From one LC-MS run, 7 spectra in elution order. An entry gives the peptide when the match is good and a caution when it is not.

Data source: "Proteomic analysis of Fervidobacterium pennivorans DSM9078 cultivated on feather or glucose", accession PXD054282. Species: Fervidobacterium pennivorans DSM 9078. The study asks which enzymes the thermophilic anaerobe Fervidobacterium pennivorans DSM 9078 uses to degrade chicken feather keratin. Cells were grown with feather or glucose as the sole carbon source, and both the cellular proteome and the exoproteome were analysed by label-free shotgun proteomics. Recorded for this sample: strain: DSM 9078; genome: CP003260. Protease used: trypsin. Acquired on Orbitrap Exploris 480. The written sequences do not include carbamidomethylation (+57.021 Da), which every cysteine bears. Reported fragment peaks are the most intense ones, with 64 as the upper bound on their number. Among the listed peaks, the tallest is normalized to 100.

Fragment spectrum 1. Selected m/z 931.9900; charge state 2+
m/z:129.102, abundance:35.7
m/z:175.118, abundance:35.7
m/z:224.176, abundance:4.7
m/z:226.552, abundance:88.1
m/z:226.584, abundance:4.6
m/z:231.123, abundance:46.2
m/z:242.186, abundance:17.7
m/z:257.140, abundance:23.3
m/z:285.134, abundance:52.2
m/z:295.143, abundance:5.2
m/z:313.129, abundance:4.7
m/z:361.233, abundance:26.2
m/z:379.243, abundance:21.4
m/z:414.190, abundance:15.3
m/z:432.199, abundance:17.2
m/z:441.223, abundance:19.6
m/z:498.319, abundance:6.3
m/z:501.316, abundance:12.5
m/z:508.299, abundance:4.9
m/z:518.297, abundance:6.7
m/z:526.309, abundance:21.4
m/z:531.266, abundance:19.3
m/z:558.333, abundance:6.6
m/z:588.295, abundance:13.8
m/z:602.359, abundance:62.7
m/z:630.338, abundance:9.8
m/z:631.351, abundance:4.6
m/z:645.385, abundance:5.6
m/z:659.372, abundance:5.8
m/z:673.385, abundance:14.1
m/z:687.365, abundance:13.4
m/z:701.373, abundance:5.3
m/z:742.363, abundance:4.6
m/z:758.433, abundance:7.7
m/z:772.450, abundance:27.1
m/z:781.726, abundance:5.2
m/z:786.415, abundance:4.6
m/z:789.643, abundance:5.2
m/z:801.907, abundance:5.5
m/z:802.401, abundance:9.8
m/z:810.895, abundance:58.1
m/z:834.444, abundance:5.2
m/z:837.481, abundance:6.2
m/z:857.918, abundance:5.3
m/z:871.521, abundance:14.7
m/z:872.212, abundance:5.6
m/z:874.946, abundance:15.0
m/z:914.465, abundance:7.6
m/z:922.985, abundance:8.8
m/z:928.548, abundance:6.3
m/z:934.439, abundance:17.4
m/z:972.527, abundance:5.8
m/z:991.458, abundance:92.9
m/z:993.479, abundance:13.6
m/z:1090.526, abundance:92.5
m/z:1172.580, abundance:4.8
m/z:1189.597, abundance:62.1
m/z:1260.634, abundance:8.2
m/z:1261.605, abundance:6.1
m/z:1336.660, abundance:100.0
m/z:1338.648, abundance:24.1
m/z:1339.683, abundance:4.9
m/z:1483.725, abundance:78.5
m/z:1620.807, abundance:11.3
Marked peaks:
175.118 → y1
224.176 → b2-18
242.186 → b2
257.140 → HF-28 internal
285.134 → HF internal
295.143 → FF internal
361.233 → b3-18
379.243 → b3
432.199 → HFF internal
498.319 → a4
501.316 → y4
508.299 → b4-18
526.309 → b4
531.266 → HFFV internal
602.359 → y5
645.385 → a5
673.385 → b5
742.363 → y13^2
772.450 → b6
801.907 → y14-18^2
802.401 → y14-17^2
810.895 → y14^2
871.521 → b7
874.946 → y15^2
922.985 → parent-17^2
928.548 → b8
934.439 → y8
991.458 → y9
1090.526 → y10
1172.580 → y11-17
1189.597 → y11
1260.634 → b11
1336.660 → y12
1483.725 → y13
1620.807 → y14
Candidate: IKHFFVVGGCDTPTKR picked at isotope +1
Assignment confidence: near certain, 99%

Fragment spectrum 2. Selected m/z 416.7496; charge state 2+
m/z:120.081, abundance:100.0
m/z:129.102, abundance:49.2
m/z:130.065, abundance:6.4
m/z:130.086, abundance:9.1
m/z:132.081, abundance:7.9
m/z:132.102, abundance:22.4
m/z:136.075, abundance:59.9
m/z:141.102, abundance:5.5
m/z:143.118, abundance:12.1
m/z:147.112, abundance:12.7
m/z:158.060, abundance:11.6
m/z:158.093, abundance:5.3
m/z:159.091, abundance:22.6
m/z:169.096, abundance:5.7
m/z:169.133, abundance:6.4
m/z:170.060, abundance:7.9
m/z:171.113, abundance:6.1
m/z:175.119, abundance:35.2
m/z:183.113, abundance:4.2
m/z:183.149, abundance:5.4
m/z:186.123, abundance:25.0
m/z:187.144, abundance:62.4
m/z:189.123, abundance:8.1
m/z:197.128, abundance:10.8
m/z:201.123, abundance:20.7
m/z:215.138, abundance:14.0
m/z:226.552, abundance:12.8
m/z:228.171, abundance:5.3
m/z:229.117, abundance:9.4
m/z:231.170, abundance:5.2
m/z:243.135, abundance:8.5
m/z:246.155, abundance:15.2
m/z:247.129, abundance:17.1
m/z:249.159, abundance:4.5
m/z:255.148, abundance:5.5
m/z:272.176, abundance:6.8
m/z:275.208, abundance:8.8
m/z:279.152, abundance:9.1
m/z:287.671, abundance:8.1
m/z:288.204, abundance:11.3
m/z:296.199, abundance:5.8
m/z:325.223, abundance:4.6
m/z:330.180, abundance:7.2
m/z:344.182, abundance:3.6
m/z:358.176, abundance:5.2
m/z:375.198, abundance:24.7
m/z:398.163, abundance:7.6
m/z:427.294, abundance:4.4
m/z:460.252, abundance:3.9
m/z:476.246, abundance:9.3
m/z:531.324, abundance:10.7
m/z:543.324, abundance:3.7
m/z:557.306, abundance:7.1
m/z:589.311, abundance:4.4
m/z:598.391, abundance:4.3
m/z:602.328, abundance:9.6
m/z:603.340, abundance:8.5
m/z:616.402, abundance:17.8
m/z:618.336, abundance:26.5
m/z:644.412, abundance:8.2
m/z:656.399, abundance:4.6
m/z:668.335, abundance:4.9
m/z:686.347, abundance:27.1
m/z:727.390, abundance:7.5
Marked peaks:
132.102 → y1
136.075 → imm Y
231.170 → y2
427.294 → y4
602.328 → b5
Candidate: YNKPVVL
Assignment confidence: long shot, 25%

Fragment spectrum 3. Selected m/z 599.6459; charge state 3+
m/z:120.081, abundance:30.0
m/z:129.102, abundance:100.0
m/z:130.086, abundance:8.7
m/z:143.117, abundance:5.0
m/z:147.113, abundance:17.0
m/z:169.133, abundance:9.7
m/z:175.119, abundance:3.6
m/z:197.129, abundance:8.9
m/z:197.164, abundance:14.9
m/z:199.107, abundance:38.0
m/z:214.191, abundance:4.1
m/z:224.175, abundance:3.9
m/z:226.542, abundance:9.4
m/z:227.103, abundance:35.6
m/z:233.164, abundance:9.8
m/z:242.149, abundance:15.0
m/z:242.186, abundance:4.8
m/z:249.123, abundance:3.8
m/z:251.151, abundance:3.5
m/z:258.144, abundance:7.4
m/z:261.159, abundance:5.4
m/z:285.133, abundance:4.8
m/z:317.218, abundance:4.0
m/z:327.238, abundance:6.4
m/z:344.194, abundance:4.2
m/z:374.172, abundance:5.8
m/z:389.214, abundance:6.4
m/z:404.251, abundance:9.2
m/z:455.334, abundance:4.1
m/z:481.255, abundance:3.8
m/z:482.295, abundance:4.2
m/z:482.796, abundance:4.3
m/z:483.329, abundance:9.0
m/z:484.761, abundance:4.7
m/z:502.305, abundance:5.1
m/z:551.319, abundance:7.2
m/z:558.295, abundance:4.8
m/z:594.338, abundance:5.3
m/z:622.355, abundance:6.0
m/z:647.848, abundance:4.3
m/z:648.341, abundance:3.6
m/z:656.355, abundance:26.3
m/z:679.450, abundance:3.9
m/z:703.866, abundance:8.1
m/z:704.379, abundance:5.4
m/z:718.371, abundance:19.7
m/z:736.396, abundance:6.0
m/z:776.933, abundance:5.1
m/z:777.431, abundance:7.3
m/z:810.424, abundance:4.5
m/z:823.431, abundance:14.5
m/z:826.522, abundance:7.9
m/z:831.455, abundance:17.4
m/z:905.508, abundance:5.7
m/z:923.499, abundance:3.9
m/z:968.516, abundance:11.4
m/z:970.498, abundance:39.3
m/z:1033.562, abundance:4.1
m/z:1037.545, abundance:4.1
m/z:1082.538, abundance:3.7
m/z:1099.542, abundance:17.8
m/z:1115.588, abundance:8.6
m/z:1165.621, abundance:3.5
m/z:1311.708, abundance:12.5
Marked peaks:
120.081 → imm F
129.102 → y1-18
130.086 → y1-17
147.113 → y1
233.164 → a2
261.159 → b2
703.866 → y12^2
905.508 → y8
1033.562 → y9
Candidate: IFEPFEQSDVSITRK picked at isotope +1
Assignment confidence: likely, 70%

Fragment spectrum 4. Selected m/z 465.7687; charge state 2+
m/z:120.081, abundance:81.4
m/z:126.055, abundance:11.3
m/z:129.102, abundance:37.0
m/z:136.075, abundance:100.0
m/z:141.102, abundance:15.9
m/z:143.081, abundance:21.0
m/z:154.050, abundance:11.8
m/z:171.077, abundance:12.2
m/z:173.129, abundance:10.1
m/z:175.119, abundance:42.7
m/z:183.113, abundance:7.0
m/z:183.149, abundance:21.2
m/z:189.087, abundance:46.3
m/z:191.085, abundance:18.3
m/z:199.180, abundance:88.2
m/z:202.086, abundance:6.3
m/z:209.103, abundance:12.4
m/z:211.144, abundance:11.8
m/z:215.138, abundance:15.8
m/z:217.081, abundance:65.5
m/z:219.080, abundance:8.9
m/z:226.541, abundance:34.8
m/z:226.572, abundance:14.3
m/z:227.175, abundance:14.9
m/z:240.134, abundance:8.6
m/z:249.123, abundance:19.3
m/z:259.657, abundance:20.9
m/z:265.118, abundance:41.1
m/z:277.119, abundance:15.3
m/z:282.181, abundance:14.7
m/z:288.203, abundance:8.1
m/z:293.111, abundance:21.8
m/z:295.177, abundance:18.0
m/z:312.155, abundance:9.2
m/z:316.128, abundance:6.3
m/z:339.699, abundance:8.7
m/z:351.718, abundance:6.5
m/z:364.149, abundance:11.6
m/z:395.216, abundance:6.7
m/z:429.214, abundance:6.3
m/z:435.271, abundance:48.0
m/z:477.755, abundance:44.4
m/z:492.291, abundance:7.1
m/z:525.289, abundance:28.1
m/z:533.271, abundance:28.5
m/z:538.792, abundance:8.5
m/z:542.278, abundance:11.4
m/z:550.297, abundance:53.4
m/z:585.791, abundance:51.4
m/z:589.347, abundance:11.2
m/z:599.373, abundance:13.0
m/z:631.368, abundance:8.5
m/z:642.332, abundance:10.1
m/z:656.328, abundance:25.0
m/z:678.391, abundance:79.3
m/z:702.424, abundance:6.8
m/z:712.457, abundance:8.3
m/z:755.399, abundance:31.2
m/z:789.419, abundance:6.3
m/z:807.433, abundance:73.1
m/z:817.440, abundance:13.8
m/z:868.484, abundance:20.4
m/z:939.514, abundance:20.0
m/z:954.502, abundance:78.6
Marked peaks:
129.102 → y1-18
429.214 → b3
631.368 → y5
817.440 → y6
Candidate: IWELLEK
Assignment confidence: toss-up, 45%

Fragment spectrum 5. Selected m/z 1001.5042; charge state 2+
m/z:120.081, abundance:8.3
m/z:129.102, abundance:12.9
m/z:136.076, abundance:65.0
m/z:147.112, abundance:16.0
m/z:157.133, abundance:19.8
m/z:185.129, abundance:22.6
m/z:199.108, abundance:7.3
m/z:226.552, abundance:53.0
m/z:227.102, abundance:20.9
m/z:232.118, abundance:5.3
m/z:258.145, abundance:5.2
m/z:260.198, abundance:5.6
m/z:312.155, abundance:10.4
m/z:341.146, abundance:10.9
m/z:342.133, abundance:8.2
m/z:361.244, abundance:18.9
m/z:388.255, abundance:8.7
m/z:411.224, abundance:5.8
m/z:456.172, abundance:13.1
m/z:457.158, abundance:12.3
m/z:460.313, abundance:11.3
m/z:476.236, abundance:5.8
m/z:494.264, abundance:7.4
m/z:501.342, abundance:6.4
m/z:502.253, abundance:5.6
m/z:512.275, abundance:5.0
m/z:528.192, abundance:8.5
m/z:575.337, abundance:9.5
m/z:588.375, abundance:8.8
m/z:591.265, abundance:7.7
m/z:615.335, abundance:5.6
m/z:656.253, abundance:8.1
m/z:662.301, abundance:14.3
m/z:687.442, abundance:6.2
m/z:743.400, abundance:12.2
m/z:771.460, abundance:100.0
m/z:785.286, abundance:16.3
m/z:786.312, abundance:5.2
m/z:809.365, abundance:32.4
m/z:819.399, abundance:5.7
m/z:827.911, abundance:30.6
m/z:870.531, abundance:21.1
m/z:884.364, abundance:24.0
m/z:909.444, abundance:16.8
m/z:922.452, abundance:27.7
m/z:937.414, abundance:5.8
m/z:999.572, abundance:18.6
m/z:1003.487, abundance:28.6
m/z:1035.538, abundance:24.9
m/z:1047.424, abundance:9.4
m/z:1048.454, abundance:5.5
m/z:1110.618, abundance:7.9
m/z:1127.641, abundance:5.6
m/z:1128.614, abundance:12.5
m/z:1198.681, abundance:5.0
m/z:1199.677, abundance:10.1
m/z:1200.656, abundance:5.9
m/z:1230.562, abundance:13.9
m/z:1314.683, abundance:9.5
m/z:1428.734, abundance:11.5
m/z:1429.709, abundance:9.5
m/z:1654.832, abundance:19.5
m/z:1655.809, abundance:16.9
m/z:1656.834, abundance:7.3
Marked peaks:
129.102 → y1-18
136.076 → imm Y
147.112 → y1
157.133 → a2
185.129 → b2
199.108 → PE-28 internal
227.102 → PE internal
260.198 → y2
312.155 → PVD internal
341.146 → PEN internal
361.244 → y3
411.224 → VPVD internal
456.172 → PEND internal
460.313 → y4
512.275 → PVDVT internal
575.337 → y5
656.253 → PENDAQ[Deamidated] internal
771.460 → y7
819.399 → y15-17^2
827.911 → y15^2
870.531 → y8
909.444 → y16^2
999.572 → y9
1128.614 → y10
1314.683 → y12
1428.734 → y13
1654.832 → y15
Candidate: AIYPENDAQ[Deamidated]EVPVDVTLK
Assignment confidence: likely, 75%
Other possibilities: AIYPEN[Deamidated]DAQEVPVDVTLK, long shot, 15%

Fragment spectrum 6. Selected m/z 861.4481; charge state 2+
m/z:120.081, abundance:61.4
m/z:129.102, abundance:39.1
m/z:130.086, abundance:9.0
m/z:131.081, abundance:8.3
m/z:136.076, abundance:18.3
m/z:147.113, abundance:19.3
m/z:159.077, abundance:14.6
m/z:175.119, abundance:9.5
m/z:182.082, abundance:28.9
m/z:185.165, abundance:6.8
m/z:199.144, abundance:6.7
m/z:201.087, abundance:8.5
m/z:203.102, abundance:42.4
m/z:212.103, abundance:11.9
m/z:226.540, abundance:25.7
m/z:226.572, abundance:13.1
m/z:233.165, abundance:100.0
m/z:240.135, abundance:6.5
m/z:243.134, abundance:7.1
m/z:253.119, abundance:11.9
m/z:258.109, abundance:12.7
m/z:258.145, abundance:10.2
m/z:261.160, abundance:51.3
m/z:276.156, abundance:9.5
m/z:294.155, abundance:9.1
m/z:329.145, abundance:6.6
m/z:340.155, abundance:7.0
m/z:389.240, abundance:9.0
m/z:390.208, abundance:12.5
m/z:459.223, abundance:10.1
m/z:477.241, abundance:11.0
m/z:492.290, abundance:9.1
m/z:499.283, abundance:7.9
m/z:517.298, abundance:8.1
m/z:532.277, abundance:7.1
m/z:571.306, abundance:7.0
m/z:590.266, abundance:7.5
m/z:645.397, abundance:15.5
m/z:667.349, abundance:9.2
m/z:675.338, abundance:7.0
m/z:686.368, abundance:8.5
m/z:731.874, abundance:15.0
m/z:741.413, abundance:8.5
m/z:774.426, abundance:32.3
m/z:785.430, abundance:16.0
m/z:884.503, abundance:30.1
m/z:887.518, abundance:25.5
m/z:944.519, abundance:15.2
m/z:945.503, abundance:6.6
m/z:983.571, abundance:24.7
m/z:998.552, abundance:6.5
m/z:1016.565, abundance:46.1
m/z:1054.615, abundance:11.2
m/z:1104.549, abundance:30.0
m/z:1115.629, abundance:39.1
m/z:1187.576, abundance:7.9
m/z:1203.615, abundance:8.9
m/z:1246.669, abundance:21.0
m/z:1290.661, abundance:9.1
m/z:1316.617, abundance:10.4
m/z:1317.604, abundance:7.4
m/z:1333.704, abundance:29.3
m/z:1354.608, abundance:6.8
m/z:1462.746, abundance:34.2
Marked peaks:
136.076 → imm Y
182.082 → y1
253.119 → y2
340.155 → y3
492.290 → b9^2
686.368 → b6
785.430 → b7
884.503 → b8
983.571 → b9
1054.615 → b10
Candidate: GKINCIVVVAEGAASAY
Assignment confidence: very likely, 90%

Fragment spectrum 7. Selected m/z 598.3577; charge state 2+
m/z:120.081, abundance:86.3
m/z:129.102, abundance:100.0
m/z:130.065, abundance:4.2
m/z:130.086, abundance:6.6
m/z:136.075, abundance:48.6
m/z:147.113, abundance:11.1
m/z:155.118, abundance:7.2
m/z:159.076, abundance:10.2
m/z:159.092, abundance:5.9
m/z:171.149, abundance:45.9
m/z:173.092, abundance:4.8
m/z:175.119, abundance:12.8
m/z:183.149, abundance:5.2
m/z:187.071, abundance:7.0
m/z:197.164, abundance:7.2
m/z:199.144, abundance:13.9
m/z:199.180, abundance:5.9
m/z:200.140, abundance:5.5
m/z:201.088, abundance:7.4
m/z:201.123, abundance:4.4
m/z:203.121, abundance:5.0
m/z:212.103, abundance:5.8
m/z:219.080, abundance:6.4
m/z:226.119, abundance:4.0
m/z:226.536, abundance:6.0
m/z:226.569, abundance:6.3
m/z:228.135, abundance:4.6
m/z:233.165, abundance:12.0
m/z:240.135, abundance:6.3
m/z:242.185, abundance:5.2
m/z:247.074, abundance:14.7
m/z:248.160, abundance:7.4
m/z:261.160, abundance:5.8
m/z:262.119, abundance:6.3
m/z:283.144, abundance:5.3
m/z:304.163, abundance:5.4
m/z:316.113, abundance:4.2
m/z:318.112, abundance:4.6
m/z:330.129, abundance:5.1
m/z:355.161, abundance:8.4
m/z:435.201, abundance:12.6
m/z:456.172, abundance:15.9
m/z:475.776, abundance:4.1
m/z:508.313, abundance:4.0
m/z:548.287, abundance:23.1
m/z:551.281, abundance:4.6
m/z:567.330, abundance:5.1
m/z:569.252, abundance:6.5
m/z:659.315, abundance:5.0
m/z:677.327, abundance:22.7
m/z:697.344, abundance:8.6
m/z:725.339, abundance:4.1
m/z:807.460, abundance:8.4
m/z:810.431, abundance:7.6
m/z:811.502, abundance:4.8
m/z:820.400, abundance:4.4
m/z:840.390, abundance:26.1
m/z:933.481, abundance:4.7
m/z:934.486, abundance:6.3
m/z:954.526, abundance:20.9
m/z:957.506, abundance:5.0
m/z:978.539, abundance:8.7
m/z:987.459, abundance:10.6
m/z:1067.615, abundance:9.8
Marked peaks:
120.081 → imm F
129.102 → y1-18
130.086 → y1-17
147.113 → y1
242.185 → b2
248.160 → y2
508.313 → y4
807.460 → y7
954.526 → y8
1067.615 → y9
Candidate: KLFALDFLTK
Assignment confidence: very likely, 90%